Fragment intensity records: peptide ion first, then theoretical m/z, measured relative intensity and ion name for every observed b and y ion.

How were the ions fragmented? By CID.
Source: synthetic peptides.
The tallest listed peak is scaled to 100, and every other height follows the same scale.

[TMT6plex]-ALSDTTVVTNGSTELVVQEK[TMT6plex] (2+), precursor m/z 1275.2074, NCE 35
376.276|10 [y(1)]
414.291|9 [b(2)]
501.323|10 [b(3)]
505.318|15 [y(2)]
616.350|100 [b(4)]
633.377|42 [y(3)]
716.896|1 [y(11)++]
717.398|18 [b(5)]
732.445|56 [y(4)]
818.446|49 [b(6)]
831.514|28 [y(5)]
866.488|1 [y(14)++]
917.012|6 [y(15)++]
917.514|89 [b(7)]
944.598|36 [y(6)]
1016.583|95 [b(8)]
1073.640|27 [y(7)]
1117.630|21 [b(9)]
1174.688|20 [y(8)]
1231.673|28 [b(10)]
1288.695|5 [b(11)]
1318.742|46 [y(10)]
1375.727|12 [b(12)]
1432.785|39 [y(11)]
1476.774|7 [b(13)]
1533.832|81 [y(12)]
1605.817|16 [b(14)]
1632.901|78 [y(13)]
1718.901|17 [b(15)]
1731.969|12 [y(14)]
1817.969|30 [b(16)]
1833.017|8 [y(15)]
1917.038|22 [b(17)]
1934.064|33 [y(16)]

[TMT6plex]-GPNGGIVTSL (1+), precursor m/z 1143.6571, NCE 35
498.287|12 [b(3)]
555.309|10 [b(4)]
612.330|38 [b(5)]
725.414|84 [b(6)]
824.483|100 [b(7)]
857.473|14 [y(9)]
925.530|66 [b(8)]
1012.562|42 [b(9)]

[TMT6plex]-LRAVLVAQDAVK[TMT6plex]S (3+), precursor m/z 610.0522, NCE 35
285.700|1 [b(3)++]
335.234|3 [b(4)++]
343.254|1 [b(1)]
391.776|12 [b(5)++]
441.310|27 [b(6)++]
463.308|62 [y(2)]
476.829|24 [b(7)++]
499.355|1 [b(2)]
540.858|35 [b(8)++]
562.376|39 [y(3)]
570.393|3 [b(3)]
598.372|78 [b(9)++]
633.413|100 [y(4)]
669.461|9 [b(4)]
683.424|38 [b(11)++]
743.451|1 [y(12)++]
748.440|36 [y(5)]
782.545|9 [b(5)]
876.499|8 [y(6)]
881.613|15 [b(6)]
947.536|9 [y(7)]
952.651|15 [b(7)]
1080.709|3 [b(8)]
1195.736|1 [b(9)]
1266.773|3 [b(10)]

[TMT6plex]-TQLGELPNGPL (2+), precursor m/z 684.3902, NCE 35
229.155|5 [y(2)]
286.176|1 [y(3)]
459.276|2 [b(2)]
497.272|33 [y(5)]
572.361|4 [b(3)]
610.356|8 [y(6)]
629.382|1 [b(4)]
758.425|16 [b(5)]
796.420|1 [y(8)]
871.509|100 [b(6)]
909.504|1 [y(9)]
968.561|1 [b(7)]
1082.604|3 [b(8)]
1139.626|6 [b(9)]

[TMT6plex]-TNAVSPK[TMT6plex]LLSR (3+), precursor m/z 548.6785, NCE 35
175.119|12 [y(1)]
188.121|2 [y(3)++]
244.663|2 [y(4)++]
262.151|4 [y(2)]
331.218|9 [b(1)]
375.235|4 [y(3)]
423.292|2 [y(5)++]
445.261|14 [b(2)]
471.819|23 [y(6)++]
488.319|13 [y(4)]
515.335|24 [y(7)++]
516.298|49 [b(3)]
564.869|20 [y(8)++]
578.858|33 [b(7)++]
600.387|12 [y(9)++]
615.366|27 [b(4)]
635.400|38 [b(8)++]
657.409|25 [y(10)++]
691.942|32 [b(9)++]
702.398|19 [b(5)]
735.458|100 [b(10)++]
845.577|1 [y(5)]
942.630|9 [y(6)]
1029.662|11 [y(7)]
1128.730|3 [y(8)]
1156.709|1 [b(7)]
1313.810|2 [y(10)]

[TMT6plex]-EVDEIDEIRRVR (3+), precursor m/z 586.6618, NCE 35
175.119|3 [y(1)]
274.187|5 [y(2)]
350.240|48 [y(5)++]
359.213|5 [b(1)]
414.762|95 [y(6)++]
430.288|5 [y(3)]
458.281|5 [b(2)]
472.275|5 [y(7)++]
528.817|66 [y(8)++]
573.308|100 [b(3)]
593.339|16 [y(9)++]
650.852|2 [y(10)++]
664.848|5 [b(9)++]
700.386|10 [y(11)++]
702.351|37 [b(4)]
742.899|8 [b(10)++]
792.433|32 [b(11)++]
815.435|35 [b(5)]
828.516|2 [y(6)]
930.462|47 [b(6)]
943.543|5 [y(7)]
1059.504|13 [b(7)]
1185.670|2 [y(9)]

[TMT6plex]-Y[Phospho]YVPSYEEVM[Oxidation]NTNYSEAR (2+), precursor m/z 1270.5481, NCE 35
375.199|2 [y(3)]
462.231|3 [y(4)]
473.200|15 [b(1)]
625.294|6 [y(5)]
636.263|58 [b(2)]
729.812|3 [y(12)++]
735.332|100 [b(3)]
739.337|6 [y(6)]
811.344|5 [y(13)++]
832.384|4 [b(4)]
840.385|8 [y(7)]
903.386|4 [y(15)++]
919.416|4 [b(5)]
952.920|3 [y(16)++]
954.428|11 [y(8)]
1034.452|7 [y(17)++]
1082.480|3 [b(6)]
1101.463|13 [y(9)]
1200.531|10 [y(10)]
1211.522|8 [b(7)]
1329.574|6 [y(11)]
1340.565|13 [b(8)]
1439.633|17 [b(9)]
1458.617|3 [y(12)]
1586.669|5 [b(10)]
1621.680|5 [y(13)]
1700.712|3 [b(11)]
1708.712|10 [y(14)]
1801.759|6 [b(12)]
1805.765|65 [y(15)]
1904.833|15 [y(16)]
1915.802|2 [b(13)]

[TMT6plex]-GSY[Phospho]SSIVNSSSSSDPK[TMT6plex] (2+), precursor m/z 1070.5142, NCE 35
376.276|6 [y(1)]
473.328|100 [y(2)]
588.355|2 [y(3)]
675.387|1 [y(4)]
704.285|2 [b(4)]
762.419|2 [y(5)]
791.317|1 [b(5)]
849.452|4 [y(6)]
904.401|4 [b(6)]
936.484|3 [y(7)]
1003.470|17 [b(7)]
1023.516|8 [y(8)]
1117.513|6 [b(8)]
1137.558|7 [y(9)]
1204.545|2 [b(9)]
1236.627|5 [y(10)]
1349.711|2 [y(11)]
1436.743|1 [y(12)]
1523.775|1 [y(13)]
1552.673|2 [b(13)]
1667.700|78 [b(14)]
1764.753|1 [b(15)]

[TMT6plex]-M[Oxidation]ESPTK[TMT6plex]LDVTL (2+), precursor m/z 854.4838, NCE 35
377.206|2 [b(1)]
447.245|3 [y(4)]
506.248|8 [b(2)]
560.329|1 [y(5)]
574.823|8 [b(6)++]
593.280|6 [b(3)]
631.365|8 [b(7)++]
688.878|100 [b(8)++]
738.413|34 [b(9)++]
788.936|27 [b(10)++]
791.381|4 [b(5)]
917.587|3 [y(6)]
1018.635|1 [y(7)]
1115.687|14 [y(8)]
1202.719|18 [y(9)]
1331.762|5 [y(10)]

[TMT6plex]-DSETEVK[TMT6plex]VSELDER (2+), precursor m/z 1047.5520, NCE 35
304.162|20 [y(2)]
345.197|6 [b(1)]
419.188|2 [y(3)]
432.229|3 [b(2)]
532.273|9 [y(4)]
561.272|10 [b(3)]
602.840|2 [y(8)++]
624.348|2 [b(7)++]
652.375|7 [y(9)++]
661.315|3 [y(5)]
662.319|6 [b(4)]
673.882|5 [b(8)++]
716.896|4 [y(10)++]
748.347|16 [y(6)]
767.420|14 [y(11)++]
781.919|7 [b(10)++]
791.362|26 [b(5)]
831.941|2 [y(12)++]
838.461|6 [b(11)++]
847.416|13 [y(7)]
875.457|100 [y(13)++]
890.430|12 [b(6)]
895.975|26 [b(12)++]
960.496|23 [b(13)++]
1204.673|15 [y(8)]
1247.688|17 [b(7)]
1303.742|22 [y(9)]
1346.757|15 [b(8)]
1432.785|7 [y(10)]
1433.789|6 [b(9)]
1533.832|11 [y(11)]
1562.831|13 [b(10)]
1662.875|1 [y(12)]
1675.915|6 [b(11)]
1749.907|8 [y(13)]
1790.942|76 [b(12)]
1919.985|12 [b(13)]

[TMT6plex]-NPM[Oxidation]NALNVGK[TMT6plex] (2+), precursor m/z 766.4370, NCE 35
344.213|100 [b(1)]
376.276|21 [y(1)]
433.297|64 [y(2)]
441.266|6 [b(2)]
472.790|3 [y(7)++]
532.366|24 [y(3)]
546.308|1 [y(8)++]
588.301|6 [b(3)]
594.834|20 [y(9)++]
646.409|42 [y(4)]
702.344|13 [b(4)]
759.493|24 [y(5)]
773.381|6 [b(5)]
830.530|23 [y(6)]
886.465|17 [b(6)]
944.573|23 [y(7)]
1000.508|13 [b(7)]
1091.608|2 [y(8)]
1099.577|19 [b(8)]
1156.598|8 [b(9)]
1188.661|60 [y(9)]